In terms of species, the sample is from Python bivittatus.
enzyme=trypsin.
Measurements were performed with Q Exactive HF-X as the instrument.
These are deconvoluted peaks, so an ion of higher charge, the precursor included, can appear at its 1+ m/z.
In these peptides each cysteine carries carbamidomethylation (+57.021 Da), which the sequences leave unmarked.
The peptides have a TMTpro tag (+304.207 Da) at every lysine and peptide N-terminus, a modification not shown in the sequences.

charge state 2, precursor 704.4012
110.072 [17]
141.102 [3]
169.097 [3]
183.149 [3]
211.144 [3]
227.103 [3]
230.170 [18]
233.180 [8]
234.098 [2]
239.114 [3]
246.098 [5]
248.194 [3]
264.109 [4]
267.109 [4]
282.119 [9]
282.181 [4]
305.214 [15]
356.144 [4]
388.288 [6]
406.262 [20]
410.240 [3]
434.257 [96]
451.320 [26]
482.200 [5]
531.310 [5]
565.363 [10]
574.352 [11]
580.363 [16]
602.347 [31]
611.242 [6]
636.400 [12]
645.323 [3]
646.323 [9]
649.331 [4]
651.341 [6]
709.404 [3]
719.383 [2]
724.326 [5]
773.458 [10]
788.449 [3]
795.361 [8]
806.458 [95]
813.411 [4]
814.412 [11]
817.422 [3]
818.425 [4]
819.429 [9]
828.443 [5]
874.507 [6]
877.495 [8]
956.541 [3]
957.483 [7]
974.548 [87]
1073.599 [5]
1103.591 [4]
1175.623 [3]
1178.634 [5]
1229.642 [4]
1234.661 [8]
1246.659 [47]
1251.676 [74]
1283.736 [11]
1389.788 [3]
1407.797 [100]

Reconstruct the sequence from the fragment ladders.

Precursor neutral mass is 1406.788 Da (m/z 704.4012, charge state 2+).

Stepping through the y ions from the C-terminus, beginning from water plus a proton (19.018):
y1 451.320: +432.302 = K(+304.21)
y2 580.363: +129.043 = E
y3 709.404: +129.041 = E
y4 806.458: +97.054 = P
y5 877.495: +71.037 = A
y6 974.548: +97.053 = P
Subtracting the last y ion from MH+: 433.25 = E with the terminal +304.21

With a proton (1.007) as the starting point, the b ladder from the N-terminus reads:
b1 434.257: +433.250 = E with the terminal +304.21
b2 531.310: +97.053 = P
b3 602.347: +71.037 = A
b5 828.443: +226.096 = a gap that fits E + P (order open)
b6 957.483: +129.040 = E
From the end of the b ladder to the whole peptide (MH+, less water): 432.30 = K(+304.21)

We match the spectrum to EPAPEEK, calculated mass 1406.790 Da.

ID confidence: 99%
Fragment annotation: 141.10 int(PA-CO) | 169.10 int(PA) | 227.10 int(PE) | 305.21 intact tag | 356.14 int(PEE) | 406.26 a1+ | 434.26 b1+ | 451.32 y1+ | 531.31 b2+ | 574.35 a3+ | 580.36 y2+ | 602.35 b3+ | 709.40 y3+ | 788.45 y4-H2O+ | 806.46 y4+ | 828.44 b5+ | 877.50 y5+ | 956.54 y6-H2O+ | 957.48 b6+ | 974.55 y6+ | 1407.80 parent+